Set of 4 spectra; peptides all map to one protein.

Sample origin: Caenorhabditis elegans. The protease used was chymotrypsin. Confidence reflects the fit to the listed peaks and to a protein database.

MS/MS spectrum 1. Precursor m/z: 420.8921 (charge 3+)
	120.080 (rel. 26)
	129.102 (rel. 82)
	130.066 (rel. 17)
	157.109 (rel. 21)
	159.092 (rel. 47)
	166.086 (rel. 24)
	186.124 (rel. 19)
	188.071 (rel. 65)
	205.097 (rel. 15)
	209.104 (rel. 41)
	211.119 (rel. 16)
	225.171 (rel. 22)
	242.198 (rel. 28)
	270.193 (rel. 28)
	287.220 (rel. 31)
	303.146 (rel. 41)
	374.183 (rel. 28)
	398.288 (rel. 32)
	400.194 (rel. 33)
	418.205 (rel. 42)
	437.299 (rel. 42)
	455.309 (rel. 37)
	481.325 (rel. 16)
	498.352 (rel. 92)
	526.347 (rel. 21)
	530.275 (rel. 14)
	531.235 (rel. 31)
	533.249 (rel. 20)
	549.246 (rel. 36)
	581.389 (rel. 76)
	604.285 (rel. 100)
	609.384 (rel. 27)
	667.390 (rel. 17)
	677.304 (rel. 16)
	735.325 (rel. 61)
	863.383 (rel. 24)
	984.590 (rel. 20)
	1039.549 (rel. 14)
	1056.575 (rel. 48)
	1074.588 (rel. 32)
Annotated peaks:
205.10 → y1
533.25 → y4
604.29 → y5
735.33 → y6
863.38 → y8
270.19 → b2
398.29 → b3
455.31 → b4
526.35 → b5
1056.58 → b10
437.30 → b4-H2O
1039.55 → b10-NH3
242.20 → a2
498.35 → a5
400.19 → int(ARGD)
159.09 → imm W
Rank 1: RLKGAMARGDW - almost certain, 99%

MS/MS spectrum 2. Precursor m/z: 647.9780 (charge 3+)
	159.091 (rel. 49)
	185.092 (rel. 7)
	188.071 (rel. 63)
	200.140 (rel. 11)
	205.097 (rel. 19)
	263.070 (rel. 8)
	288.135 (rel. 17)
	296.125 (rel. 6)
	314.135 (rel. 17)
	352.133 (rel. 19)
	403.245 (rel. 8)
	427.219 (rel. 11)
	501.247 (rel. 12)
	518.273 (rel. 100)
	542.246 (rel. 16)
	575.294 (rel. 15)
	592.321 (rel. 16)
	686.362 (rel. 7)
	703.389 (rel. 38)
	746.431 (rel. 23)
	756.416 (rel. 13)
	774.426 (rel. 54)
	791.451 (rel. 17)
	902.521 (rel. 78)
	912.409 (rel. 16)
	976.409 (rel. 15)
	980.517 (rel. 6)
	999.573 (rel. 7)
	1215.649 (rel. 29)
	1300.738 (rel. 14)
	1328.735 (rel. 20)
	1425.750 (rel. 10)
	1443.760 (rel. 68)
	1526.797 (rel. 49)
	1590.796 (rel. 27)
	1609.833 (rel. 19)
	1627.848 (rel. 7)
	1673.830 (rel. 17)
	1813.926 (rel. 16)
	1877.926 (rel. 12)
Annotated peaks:
205.10 → y1
352.13 → y2
403.25 → b3
518.27 → b4
575.29 → b5
703.39 → b6
774.43 → b7
902.52 → b8
999.57 → b9
1215.65 → b11
1328.74 → b12
1443.76 → b13
1590.80 → b14
288.14 → y2-CH4SO
976.41 → y8-CH4SO
501.25 → b4-NH3
686.36 → b6-NH3
756.42 → b7-H2O
1425.75 → b13-H2O
1526.80 → b14-CH4SO
1673.83 → b15-CH4SO
746.43 → a7
1300.74 → a12
185.09 → int(PS)
200.14 → int(KA)
263.07 → int(DM(ox))
296.13 → int(PSE-H2O)
314.14 → int(PSE)
427.22 → int(PSEI)
542.25 → int(PSEID)
159.09 → imm W
Rank 1: RFVDGKAKPSEIDM(ox)M(ox)W - almost certain, 99%

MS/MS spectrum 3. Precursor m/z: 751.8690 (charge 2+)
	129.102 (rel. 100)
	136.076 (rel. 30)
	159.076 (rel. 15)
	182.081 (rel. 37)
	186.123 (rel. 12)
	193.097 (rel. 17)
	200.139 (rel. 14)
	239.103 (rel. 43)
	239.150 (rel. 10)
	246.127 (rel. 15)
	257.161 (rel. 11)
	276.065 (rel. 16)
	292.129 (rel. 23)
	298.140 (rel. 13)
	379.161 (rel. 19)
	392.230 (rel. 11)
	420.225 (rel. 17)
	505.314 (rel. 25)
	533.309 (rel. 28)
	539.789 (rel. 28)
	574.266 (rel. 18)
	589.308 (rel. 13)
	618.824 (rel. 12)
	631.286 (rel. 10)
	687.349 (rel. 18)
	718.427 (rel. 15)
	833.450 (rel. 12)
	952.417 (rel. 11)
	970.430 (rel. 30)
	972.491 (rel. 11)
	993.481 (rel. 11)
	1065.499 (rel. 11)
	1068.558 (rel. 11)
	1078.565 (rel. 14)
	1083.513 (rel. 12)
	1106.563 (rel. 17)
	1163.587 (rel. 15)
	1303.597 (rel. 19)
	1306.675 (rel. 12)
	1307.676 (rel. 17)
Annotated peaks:
182.08 → y1
239.10 → y2
970.43 → y9
1083.51 → y10
1303.60 → y12
200.14 → b2
257.16 → b3
420.23 → b4
533.31 → b5
718.43 → b7
833.45 → b8
993.48 → b9
1106.56 → b10
1163.59 → b11
379.16 → y4-H2O
952.42 → y9-H2O
1065.50 → y10-H2O
239.15 → b3-H2O
392.23 → a4
505.31 → a5
1078.57 → a10
159.08 → int(GT)
186.12 → int(GK)
276.07 → int(DC(cam))
292.13 → int(AGY)
136.08 → imm Y
Rank 1: KAGYLGKDC(cam)LGTGY - almost certain, 99%

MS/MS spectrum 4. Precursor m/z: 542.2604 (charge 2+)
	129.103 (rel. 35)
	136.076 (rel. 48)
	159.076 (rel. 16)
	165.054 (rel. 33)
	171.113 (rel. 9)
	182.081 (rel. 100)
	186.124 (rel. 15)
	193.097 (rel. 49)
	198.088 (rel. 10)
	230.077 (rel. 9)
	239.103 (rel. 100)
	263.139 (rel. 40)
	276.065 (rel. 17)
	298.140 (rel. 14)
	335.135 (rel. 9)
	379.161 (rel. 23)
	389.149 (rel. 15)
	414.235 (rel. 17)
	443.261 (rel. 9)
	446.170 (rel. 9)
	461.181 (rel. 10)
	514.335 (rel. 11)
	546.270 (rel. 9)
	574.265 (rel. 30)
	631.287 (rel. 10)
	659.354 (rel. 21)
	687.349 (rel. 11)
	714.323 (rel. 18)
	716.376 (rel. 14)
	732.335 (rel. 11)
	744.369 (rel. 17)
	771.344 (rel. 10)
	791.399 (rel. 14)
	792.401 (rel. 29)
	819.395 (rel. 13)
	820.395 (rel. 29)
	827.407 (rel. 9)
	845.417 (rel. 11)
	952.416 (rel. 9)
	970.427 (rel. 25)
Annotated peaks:
182.08 → y1
239.10 → y2
970.43 → y9
171.11 → b2
414.24 → b4
574.27 → b5
687.35 → b6
744.37 → b7
845.42 → b8
379.16 → y4-H2O
952.42 → y9-H2O
827.41 → b8-H2O
546.27 → a5
659.35 → a6
716.38 → a7
159.08 → int(GT)
186.12 → int(GK)
276.07 → int(DC(cam))
389.15 → int(DC(cam)L)
446.17 → int(DC(cam)LG)
461.18 → int(GKDC(cam))
136.08 → imm Y
Rank 1: LGKDC(cam)LGTGY - almost certain, 99%

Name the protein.
NADH dehydrogenase [ubiquinone] flavoprotein 1, mitochondrial (nuo-1, Q17880).

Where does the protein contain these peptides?
RLKGAMARGDW (63-73), KAGYLGKDCLGTGY (189-202), LGKDCLGTGY (193-202), RFVDGKAKPSEIDMMW (409-424).

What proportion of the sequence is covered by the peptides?
covered=41; length=479 residues; coverage=9%